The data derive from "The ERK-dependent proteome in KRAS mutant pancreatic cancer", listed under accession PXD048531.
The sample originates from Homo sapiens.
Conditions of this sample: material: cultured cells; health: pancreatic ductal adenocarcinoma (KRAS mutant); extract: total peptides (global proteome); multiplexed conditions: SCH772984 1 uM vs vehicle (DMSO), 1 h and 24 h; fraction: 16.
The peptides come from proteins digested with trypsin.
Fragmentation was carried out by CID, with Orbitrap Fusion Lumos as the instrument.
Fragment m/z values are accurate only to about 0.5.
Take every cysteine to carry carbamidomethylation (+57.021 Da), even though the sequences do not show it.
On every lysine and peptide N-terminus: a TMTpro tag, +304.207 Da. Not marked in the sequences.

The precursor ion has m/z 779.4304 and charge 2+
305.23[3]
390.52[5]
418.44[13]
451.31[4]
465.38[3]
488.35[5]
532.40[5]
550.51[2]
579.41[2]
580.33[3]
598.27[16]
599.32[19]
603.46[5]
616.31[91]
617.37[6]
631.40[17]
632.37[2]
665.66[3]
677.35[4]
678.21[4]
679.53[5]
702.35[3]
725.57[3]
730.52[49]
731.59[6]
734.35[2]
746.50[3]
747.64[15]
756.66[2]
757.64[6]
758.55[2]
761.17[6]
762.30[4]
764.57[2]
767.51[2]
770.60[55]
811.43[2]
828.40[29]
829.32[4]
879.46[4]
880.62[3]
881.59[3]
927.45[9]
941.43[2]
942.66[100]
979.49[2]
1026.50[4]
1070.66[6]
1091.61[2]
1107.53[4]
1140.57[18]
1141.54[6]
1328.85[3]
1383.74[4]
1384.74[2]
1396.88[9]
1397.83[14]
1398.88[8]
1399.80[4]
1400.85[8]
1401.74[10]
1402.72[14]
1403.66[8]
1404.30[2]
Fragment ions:
488.35  y4
616.31  y5 +Q
828.40  y7 +PD
927.45  y8 +V
1026.50  y9 +V
1140.57  y10 +N
418.44  b1 +I
532.40  b2 +N
631.40  b3 +V
730.52  b4 +V
942.66  b6 +PD
1070.66  b7 +Q
1383.74  b10 +PSE
598.27  y5-H2O
599.32  y5-NH3
811.43  y7-NH3
603.46  a3
770.60  precursor-H2O^2+
617.37  y5 isotope
632.37  b3 isotope
731.59  b4 isotope
829.32  y7 isotope
1141.54  y10 isotope
1384.74  b10 isotope
Possible peptides:
1. INVVPDQPSER	almost certain, 99%
PTMs: only the fixed ones | Chemical formula: C61[13C]7H113N17[15N]2O22 | Intensity explained: 72% | Backbone bonds with an ion: 7 of 10 | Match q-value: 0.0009 | Protein match: UPF0415 protein C7orf25 (C7orf25, Q9BPX7)